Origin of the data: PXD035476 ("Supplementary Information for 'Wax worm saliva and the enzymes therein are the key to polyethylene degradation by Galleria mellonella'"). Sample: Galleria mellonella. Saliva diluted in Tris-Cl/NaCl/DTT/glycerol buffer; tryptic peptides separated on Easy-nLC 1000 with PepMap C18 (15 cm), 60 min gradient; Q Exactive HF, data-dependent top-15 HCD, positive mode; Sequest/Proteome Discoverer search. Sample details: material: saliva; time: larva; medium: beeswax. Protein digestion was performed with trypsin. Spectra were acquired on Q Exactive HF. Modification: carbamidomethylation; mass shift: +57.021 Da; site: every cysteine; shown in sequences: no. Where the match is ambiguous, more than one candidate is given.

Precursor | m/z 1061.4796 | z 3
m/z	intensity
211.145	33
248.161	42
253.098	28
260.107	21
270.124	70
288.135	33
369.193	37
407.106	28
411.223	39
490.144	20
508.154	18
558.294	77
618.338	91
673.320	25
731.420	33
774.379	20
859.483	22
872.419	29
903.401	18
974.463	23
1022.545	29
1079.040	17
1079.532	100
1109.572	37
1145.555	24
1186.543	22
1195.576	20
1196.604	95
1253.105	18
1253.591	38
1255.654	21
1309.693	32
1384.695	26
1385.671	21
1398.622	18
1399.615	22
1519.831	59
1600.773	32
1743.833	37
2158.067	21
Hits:
1. WTVCMDTMPLGFPFDRPIDETN[Deamidated]FYTK: 0.99
Error: -2.1 ppm; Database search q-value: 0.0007; Observed mass: 3181.417 Da
Ions assigned: internal-PL = 211.145, y2 = 248.161, internal-VC = 260.107, b2-H2O = 270.124, b2 = 288.135, b3-H2O = 369.193, internal-CMD = 407.106, y3 = 411.223, internal-CMDT = 508.154, y4 = 558.294, y5 = 673.320, y6 = 774.379, y14(2+) = 872.419, y7 = 903.401, y16(2+) = 974.463, y18(2+) = 1079.532, y20(2+) = 1195.576, y21(2+) = 1253.105, y11 = 1384.695, y23(2+) = 1398.622, y14 = 1743.833, y18 = 2158.067